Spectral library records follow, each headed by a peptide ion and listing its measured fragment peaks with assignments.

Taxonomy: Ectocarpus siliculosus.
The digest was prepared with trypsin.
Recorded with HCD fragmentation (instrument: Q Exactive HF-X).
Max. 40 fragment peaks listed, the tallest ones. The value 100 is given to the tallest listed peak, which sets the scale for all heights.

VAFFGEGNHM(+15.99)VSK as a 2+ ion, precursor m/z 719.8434
110.0718 15 immonium H
120.0812 100 immonium F
129.1026 35 y1-H2O+
130.0868 11 y1-NH3+
136.0763 19
143.1183 24 a2+
147.1132 29 y1+
157.0970 14
171.1131 46 b2+
175.1198 22
187.1440 15
204.1346 10
215.1395 12
219.1135 11 AF internal
234.1455 21 y2+
267.1499 27 FF-CO internal
273.1598 20
295.1443 9 FF internal
318.1821 35 b3+
333.2145 19 y3+
364.1642 18
434.2611 14
438.2346 10
456.2461 11
477.2466 11
487.7231 11 y9++
529.2581 10 y10-CH4SO++
537.2960 10
561.2559 27 y10++
634.7905 25 y11++
670.3015 12
687.8411 14 precursor-CH4SO++
701.3831 17
702.3479 15
788.3680 17 y7+
910.4394 26 y9-CH4SO+
969.4888 10
974.4357 45 y9+
1057.5096 16 y10-CH4SO+
1121.5070 24 y10+
ID confidence: 99%